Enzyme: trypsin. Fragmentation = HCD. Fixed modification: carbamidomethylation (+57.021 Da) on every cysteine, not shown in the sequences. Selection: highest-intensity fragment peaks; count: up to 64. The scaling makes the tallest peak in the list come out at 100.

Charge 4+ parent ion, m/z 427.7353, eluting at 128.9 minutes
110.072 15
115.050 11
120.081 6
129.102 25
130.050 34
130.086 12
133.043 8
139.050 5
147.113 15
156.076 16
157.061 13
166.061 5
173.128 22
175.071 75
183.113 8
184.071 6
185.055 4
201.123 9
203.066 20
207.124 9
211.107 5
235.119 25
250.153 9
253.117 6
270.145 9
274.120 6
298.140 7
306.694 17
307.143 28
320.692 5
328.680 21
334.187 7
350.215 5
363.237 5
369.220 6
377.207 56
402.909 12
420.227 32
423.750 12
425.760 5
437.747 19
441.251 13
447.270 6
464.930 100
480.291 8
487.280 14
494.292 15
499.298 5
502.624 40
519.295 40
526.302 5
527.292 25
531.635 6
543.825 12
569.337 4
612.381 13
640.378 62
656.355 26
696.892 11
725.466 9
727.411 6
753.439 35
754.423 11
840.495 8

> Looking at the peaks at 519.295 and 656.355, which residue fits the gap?
The difference is 137.060, which corresponds to histidine (H), residue mass 137.059.

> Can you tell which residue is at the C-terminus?
Lysine, symbol K.

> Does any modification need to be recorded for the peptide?
Modifications to report: none.

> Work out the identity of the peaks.
- 464.930: y12^3+
- 175.071: a2
- 377.207: y6^2+
- 519.295: y4
- 502.624: y13^3+
- 753.439: y13^2+
- 420.227: y3
- 307.143: y2
- 656.355: y5
- 235.119: int PH
- 129.102: y1-H2O
- 173.128: int SL-CO
- 328.680: y5^2+
- 203.066: b2
- 110.072: imm. H
- 147.113: y1
- 441.251: y11^3+
- 402.909: y10^3+
- 130.086: y1-NH3
- 696.892: y12^2+
- 207.124: int PH-CO
- 201.123: int SL
- 133.043: imm. C(cam)
- 183.113: int SL-H2O
- 298.140: b3-H2O
- 334.187: int PHV
- 531.635: y14^3+
- 274.120: int LC
- 447.270: int LPHV
- 350.215: int HVL
- 185.055: b2-H2O

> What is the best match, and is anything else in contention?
{"DSLADRALLPHVLCK": "99%"}

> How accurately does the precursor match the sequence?
The error is -1.0 ppm relative to the theoretical m/z of 427.7357.

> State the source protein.
Heterogeneous nuclear ribonucleoprotein U-like protein 2 (HNRNPUL2, Q1KMD3), residues 392 to 406.